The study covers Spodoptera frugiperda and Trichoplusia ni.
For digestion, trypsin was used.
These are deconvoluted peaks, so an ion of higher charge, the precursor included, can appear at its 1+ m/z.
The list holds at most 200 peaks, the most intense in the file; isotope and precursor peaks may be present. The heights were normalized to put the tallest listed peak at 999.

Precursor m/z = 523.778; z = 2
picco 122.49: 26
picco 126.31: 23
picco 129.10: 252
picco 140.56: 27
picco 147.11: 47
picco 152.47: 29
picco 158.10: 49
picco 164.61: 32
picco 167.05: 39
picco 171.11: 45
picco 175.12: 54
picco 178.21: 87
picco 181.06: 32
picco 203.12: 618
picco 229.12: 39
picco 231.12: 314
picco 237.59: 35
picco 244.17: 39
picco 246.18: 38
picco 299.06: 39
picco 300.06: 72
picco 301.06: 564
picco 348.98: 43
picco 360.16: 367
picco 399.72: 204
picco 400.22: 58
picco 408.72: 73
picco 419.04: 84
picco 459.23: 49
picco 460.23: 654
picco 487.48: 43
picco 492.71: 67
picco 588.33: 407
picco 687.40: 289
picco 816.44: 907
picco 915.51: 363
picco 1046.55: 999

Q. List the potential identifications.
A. MVEVKPGMR
Probability correct: 99%

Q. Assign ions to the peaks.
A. 175.12 is y1; 203.12 is a2; 229.12 is internal VE; 231.12 is b2; 360.16 is b3; 399.72 is y7-H2O++; 400.22 is y7-NH3++; 408.72 is y7++; 459.23 is b4; 460.23 is y4; 588.33 is y5; 687.40 is y6; 816.44 is y7; 915.51 is y8; 1046.55 is precursor